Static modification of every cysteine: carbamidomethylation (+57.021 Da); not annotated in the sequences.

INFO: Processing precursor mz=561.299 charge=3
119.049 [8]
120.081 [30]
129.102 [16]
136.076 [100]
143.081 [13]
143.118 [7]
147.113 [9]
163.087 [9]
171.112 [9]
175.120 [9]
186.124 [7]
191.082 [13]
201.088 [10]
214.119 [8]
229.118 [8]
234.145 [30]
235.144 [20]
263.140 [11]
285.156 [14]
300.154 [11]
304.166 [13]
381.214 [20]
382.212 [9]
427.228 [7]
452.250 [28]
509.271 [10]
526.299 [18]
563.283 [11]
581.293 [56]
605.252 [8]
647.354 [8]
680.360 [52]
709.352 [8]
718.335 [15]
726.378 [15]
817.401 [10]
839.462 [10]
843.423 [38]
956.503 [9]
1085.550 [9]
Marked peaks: immonium F (120.081); y1-H2O (129.102); immonium Y (136.076); b2 (143.081); int(GL-CO) (143.118); y1 (147.113); int(GL) (171.112); int(NV-CO) (186.124); int(AE) (201.088); int(NV) (214.119); int(VE) (229.118); y2 (234.145); int(YV-CO) (235.144); int(YV) (263.140); int(GLN) (285.156); int(VAE) (300.154); y3 (381.214); b5 (427.228); y4 (452.250); b6-NH3 (509.271); b6 (526.299); y5-H2O (563.283); y5 (581.293); y6 (680.360); b8-NH3 (709.352); b8 (726.378); b9 (839.462); y7 (843.423); y8 (956.503); y9 (1085.550)
Peptide: AAGLNVAELYVEAFSK
Conf.: firm, 99%
PTMs: none
Chemical formula: C77H120N18O24
Share of listed intensity explained: 85%
Bond coverage: 12 of 15
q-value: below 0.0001
Species: Nematostella vectensis
Order not shown by the fragments: G3-N5

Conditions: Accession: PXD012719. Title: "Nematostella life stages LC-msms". The specimen is from Nematostella vectensis. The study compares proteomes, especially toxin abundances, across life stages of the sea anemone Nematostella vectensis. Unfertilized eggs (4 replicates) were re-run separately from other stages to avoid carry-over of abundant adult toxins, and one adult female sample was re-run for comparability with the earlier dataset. Proteins were proteolysed with trypsin. The fragmentation method was HCD, and the measurements were made on Q Exactive.